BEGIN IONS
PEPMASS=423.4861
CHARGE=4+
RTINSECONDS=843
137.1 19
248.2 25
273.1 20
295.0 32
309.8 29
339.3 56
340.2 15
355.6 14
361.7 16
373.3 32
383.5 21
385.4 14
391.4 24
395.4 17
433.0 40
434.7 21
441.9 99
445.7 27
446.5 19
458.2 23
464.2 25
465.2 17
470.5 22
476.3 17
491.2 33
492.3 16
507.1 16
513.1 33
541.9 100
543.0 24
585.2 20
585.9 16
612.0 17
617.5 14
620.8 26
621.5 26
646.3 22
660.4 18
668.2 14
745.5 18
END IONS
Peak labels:
y3 +PSK(+8.01): 339.3
y4 +H: 476.3
y6 +GI: 646.3
y7 +V: 745.5
y7^2+: 373.3
y8^2+ +H: 441.9
y8^3+: 295.0
y9^2+ +V: 491.2
y10^2+ +T: 541.9
y10^3+: 361.7
y11^3+ +T: 395.4
y12^2+ +G: 620.8
b15^3+: 513.1
y1-H2O: 137.1
y4-H2O: 458.2
b2-H2O: 248.2
Sequence: EK(+8.01)ANGTTVHVGIHPSK(+8.01)
Chance of being right: 99%
Modified residues: a heavy SILAC label on K2 and a heavy SILAC label on K16 | Monoisotopic mass: 1689.9133 Da | Backbone bonds with an ion: 10 of 15 | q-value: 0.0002 | Observed mass: 1689.915 Da

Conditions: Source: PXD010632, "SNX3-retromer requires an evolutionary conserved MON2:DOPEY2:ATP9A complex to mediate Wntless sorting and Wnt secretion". Species of origin: Homo sapiens. Sample details: strain: RPE-1; material: cell lysate; extract: GFP nanotrap immunoprecipitation; silac channels: GFP (light), GFP-SNX3 (medium), GFP-SNX12 (heavy). Digestion enzyme: trypsin. Precursors were fragmented using CID; instrument: LTQ Orbitrap Velos. Expect fragment mass errors of up to 0.5 m/z.